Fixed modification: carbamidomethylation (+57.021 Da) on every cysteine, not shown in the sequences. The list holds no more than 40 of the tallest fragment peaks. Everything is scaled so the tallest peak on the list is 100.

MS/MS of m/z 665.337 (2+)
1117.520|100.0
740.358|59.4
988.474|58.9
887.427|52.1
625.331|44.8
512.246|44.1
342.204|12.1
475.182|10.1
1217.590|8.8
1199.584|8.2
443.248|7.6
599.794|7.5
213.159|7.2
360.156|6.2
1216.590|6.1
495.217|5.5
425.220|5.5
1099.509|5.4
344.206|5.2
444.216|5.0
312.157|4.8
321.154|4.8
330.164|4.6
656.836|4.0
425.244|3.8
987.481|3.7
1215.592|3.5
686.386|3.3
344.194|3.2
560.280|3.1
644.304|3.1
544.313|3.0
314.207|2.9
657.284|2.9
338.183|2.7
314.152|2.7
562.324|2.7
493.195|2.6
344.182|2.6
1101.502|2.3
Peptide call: IVETFDLSSYR
Confidence in the match: 0.99
Mods: none; Theoretical neutral mass: 1328.6612 Da; Share of listed intensity explained: 87%; Bond coverage: 9 of 10; From protein: ATP synthase gamma chain (atpG, B8H5I1); Protein positions: 136-146; Measured neutral mass: 1328.659 Da; Order not fixed by the main ion series: Y10-R11
Annotation: b2 (213.159), internal VET-18 (312.157), a3 (314.207), y2-17 (321.154), internal VET (330.164), y2 (338.183), b3 (342.204), y3 (425.220), b4-18 (425.244), b4 (443.248), y7(2+) (444.216), internal ETFD (493.195), y4-17 (495.217), y4 (512.246), y10-18(2+) (599.794), y5 (625.331), y6 (740.358), y7 (887.427), y8 (988.474), y9-18 (1099.509), y9 (1117.520), y10 (1216.590), y10 iso1 (1217.590)

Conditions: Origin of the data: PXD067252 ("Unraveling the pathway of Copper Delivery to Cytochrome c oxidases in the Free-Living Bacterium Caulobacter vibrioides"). Sample organism: Caulobacter vibrioides NA1000. The sample: strain: NA1000; material: whole cells. The protease here was trypsin. MS used: timsTOF Pro.